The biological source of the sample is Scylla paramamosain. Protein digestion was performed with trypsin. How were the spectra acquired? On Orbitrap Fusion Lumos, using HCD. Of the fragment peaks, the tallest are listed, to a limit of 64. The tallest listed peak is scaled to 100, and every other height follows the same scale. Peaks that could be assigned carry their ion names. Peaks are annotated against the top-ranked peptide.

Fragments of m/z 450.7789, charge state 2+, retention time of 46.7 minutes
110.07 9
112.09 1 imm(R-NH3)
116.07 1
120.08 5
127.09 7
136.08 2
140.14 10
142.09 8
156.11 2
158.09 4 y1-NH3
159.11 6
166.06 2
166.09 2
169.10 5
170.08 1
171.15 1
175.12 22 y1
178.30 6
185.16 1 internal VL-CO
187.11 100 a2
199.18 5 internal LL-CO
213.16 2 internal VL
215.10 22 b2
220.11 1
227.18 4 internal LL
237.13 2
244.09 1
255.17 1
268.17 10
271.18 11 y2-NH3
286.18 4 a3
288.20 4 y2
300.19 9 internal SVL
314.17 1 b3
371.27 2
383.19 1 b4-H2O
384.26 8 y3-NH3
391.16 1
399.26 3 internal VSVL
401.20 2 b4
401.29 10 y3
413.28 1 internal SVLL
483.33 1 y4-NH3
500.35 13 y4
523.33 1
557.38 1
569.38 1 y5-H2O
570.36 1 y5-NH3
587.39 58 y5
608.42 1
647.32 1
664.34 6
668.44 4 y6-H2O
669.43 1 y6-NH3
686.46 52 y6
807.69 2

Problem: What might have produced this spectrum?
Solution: {"DVVSVLLR": "very strong, 99%"}

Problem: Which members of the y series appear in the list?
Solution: y1, y2, y3, y4, y5 and y6.

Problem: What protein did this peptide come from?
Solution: Protein kinase domain-containing protein (O3P69_009929, A0AAW0SNB3), residues 81 to 88.

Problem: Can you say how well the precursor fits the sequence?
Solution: The theoretical m/z is 450.7793, which gives an error of -0.9 ppm.

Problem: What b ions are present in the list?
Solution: b2, b3 and b4.